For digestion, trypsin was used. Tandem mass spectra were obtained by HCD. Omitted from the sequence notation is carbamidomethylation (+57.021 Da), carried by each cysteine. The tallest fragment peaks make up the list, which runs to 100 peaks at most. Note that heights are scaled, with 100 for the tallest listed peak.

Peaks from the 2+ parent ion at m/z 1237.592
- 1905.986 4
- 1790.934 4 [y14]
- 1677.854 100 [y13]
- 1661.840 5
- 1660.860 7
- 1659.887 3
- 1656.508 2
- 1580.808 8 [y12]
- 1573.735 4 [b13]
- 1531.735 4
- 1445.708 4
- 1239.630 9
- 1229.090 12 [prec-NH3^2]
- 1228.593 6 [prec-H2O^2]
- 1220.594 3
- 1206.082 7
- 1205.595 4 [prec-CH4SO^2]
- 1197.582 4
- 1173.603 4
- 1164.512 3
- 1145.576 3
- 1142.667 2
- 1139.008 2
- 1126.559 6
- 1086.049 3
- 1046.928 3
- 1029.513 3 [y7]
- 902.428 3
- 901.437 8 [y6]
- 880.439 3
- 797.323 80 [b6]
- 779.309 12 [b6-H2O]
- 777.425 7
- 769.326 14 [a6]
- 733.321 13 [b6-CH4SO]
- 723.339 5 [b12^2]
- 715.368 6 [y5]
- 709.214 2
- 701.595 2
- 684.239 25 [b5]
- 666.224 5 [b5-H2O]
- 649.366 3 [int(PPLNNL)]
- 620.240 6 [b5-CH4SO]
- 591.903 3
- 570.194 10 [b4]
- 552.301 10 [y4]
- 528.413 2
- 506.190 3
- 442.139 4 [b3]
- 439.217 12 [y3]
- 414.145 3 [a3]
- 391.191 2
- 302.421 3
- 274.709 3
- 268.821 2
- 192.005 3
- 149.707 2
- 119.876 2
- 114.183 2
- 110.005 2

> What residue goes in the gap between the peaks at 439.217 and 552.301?
The interval measures 113.084 and matches leucine or isoleucine (L/I), residue mass 113.084.

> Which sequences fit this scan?
[Acetyl]-M[Oxidation]DHQNIPPLNNLQWYIYEK 0.99

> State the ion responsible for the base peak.
m/z 1677.854 = y13; the last 13 residues (PPLNNLQWYIYEK), charge 1+.

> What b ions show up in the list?
b3, b4, b5, b6, b12 and b13.

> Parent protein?
Gastrokine-2 (GKN2, Q86XP6), residues 86 to 104.